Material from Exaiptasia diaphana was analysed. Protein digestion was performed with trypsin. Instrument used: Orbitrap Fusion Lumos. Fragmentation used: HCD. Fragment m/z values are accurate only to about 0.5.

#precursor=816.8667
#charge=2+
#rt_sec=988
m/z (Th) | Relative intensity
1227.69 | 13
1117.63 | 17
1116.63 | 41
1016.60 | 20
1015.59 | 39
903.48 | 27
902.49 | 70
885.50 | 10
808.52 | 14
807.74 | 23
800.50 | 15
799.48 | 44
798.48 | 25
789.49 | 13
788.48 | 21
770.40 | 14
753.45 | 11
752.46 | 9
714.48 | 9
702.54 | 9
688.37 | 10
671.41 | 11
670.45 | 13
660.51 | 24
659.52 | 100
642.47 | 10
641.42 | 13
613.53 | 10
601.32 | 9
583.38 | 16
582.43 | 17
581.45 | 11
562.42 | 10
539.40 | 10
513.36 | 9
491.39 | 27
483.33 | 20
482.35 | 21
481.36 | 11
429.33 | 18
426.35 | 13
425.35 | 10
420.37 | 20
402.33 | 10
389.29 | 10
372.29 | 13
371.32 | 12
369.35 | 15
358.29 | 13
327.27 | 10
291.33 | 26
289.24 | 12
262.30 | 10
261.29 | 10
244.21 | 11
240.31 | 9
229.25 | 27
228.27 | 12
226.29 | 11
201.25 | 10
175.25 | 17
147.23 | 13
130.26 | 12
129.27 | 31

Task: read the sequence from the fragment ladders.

In neutral form, the 2+ precursor at m/z 816.8667 has a mass of 1631.719 Da.

Here is the y series, read from the C-terminus and starting from water plus a proton (19.018):
y1 147.23: +128.21 = K/Q
y3 291.33: +144.10 = tentatively G + S, order unknown
y4 420.37: +129.04 = E
y5 491.39: +71.02 = A
y6 562.42: +71.03 = A
y7 659.52: +97.10 = P
y8 788.48: +128.96 = E
y9 902.49: +114.01 = N
y10 1015.59: +113.10 = L/I
y11 1116.63: +101.04 = T
Gap from the last y ion to MH+: 516.10 = unidentified residues

With a proton (1.007) as the starting point, the b ladder from the N-terminus reads:
b ion 229.25: +228.24 = tentatively D + L/I, or E + V, or M + P, or N + N, order unknown
b ion 389.29: +160.04 = C(+57.02)

Across the two ladders, b 389.29 to the complement of y 1116.63: 127.81 = K/Q

That gives <gap 228.24>C[Carbamidomethyl](K/Q)TLNEPAAE<gap 144.10>(K/Q); these steps do not settle the rest. Each L may be isoleucine.

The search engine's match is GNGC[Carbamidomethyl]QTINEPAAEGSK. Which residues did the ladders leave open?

GNG weighs 228.086, for the gap of 228.24.
GS weighs 144.053, for the gap of 144.10.
Peptide mass: 1631.721 Da (calculated).

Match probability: 0.99
Peak labels:
y1: 147.23
y3: 291.33
y4: 420.37
y5: 491.39
y6: 562.42
y7: 659.52
y8: 788.48
y9: 902.49
y10: 1015.59
y11: 1116.63
b3: 229.25
b4: 389.29
y1-H2O: 129.27
y4-H2O: 402.33
y7-H2O: 641.42
y9-NH3: 885.50
y12-NH3: 1227.69
b4-H2O: 371.32
b4-NH3: 372.29
b6-NH3: 601.32
b7-NH3: 714.48
a3: 201.25
y7 isotope: 660.51
y8 isotope: 789.49
y9 isotope: 903.48
y10 isotope: 1016.60
y11 isotope: 1117.63